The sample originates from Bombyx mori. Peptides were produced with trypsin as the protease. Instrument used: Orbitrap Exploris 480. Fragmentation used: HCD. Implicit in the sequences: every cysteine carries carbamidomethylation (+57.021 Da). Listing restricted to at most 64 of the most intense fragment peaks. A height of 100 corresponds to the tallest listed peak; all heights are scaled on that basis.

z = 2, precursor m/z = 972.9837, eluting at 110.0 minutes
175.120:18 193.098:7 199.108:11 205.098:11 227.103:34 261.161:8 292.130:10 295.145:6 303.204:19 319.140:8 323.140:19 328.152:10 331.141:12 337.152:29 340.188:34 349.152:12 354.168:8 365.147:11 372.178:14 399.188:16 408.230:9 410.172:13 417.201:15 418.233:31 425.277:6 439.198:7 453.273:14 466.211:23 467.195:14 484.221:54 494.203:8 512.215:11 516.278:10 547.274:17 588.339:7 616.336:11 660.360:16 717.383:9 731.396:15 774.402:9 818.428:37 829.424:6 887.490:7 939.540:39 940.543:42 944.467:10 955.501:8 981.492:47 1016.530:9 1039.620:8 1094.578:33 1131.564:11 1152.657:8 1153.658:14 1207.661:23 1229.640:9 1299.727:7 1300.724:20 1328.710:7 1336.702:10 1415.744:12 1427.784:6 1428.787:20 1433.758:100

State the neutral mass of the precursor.
Result 1943.953 Da; calc: (m/z − 1.00728) × 2.

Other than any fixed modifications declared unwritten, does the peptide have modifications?
Yes, the peptide carries deamidation on N15.

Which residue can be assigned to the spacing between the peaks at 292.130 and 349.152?
The gap amounts to 57.022; the matching residue is glycine (G) at residue mass 57.021.

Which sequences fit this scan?
FGSGYPELLYSALEN[Deamidated]GVK
Estimated probability: 0.99

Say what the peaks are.
303.20: y3 +GVK; 418.23: y4 +N[Deamidated]; 547.27: y5 +E; 660.36: y6 +L; 731.40: y7 +A; 818.43: y8 +S; 981.49: y9 +Y; 1094.58: y10 +L; 1207.66: y11 +L; 1336.70: y12 +E; 1433.76: y13 +P; 717.38: y13^2; 205.10: b2 +FG; 292.13: b3 +S; 349.15: b4 +G; 512.22: b5 +Y; 1415.74: y13-H2O; 331.14: b4-H2O; 494.20: b5-H2O; 484.22: a5; 340.19: int. PEL; 365.15: int. GSGY; 453.27: int. PELL; 616.34: int. PELLY

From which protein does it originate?
Aminopeptidase (101736750, I3VR76), residues 454 to 471.

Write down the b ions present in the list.
b2, b3, b4 and b5.

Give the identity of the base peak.
m/z 1433.758 represents y13, namely the last 13 residues (PELLYSALENGVK), charge 1+.

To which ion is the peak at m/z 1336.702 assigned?
Identity of m/z 1336.702: y12 - the last 12 residues (ELLYSALENGVK), charge 1+.